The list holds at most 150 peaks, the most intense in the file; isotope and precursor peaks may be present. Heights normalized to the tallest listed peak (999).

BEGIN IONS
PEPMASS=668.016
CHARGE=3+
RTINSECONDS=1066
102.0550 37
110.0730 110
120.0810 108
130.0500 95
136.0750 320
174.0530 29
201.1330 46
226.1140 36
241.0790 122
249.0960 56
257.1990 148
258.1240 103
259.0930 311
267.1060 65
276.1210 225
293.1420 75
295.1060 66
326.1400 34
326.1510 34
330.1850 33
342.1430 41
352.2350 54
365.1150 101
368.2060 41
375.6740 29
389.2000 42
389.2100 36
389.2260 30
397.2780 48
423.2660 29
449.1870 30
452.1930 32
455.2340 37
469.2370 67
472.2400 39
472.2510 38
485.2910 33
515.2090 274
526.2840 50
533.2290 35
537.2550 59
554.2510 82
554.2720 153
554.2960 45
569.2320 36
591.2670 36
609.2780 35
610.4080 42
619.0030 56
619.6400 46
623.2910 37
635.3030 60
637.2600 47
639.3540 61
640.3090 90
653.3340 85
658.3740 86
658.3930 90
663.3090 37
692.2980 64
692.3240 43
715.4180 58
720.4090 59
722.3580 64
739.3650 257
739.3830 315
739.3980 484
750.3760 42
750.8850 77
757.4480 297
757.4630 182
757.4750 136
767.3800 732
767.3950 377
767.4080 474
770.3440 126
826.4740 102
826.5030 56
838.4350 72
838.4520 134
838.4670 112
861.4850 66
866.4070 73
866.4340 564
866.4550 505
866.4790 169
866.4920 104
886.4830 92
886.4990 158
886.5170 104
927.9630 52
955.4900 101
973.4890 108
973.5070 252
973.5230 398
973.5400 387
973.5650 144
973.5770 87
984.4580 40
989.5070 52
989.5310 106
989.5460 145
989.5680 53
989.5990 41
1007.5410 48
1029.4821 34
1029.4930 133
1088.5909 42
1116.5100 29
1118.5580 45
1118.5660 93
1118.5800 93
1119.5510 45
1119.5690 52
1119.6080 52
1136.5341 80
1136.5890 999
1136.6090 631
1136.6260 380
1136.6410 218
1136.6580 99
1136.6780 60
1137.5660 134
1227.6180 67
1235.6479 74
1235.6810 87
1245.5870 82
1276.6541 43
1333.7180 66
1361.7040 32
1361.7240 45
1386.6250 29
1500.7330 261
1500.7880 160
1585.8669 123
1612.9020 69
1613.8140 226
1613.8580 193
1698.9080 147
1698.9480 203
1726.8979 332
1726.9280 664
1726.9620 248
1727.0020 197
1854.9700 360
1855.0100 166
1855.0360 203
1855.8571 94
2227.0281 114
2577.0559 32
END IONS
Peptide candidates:
1. NPRGENVVYSEVRIIQE (prob. 99%)
Chemical formula: C86H140N26O29
Neutral mass: 2001.026 Da
Peak identities: 102.0550 [immonium E], 130.0500 [y1-18], 136.0750 [immonium Y], 259.0930 [y2-17], 276.1210 [y2], 326.1510 [b6-17^2], 368.2060 [b3], 375.6740 [b7-17^2], 389.2000 [y3], 472.2510 [int. SEVR], 554.2720 [b5], 623.2910 [b11^2], 653.3340 [int. PRGENV], 658.3930 [y5], 739.3830 [a7], 750.8850 [b13^2], 757.4630 [y6], 767.3800 [b7], 838.4520 [a8], 866.4550 [b8], 886.4990 [y7], 973.5230 [y8], 1029.4930 [b9], 1118.5800 [y9-18], 1136.5890 [y9], 1235.6479 [y10], 1245.5870 [b11], 1500.7330 [b13], 1613.8580 [b14], 1726.9280 [b15], 1854.9700 [b16]

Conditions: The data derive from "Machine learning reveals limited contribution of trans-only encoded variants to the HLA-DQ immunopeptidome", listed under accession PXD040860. organism=Homo sapiens. Measurement was carried out with no protease digestion. Mass spectrometer: TripleTOF 5600.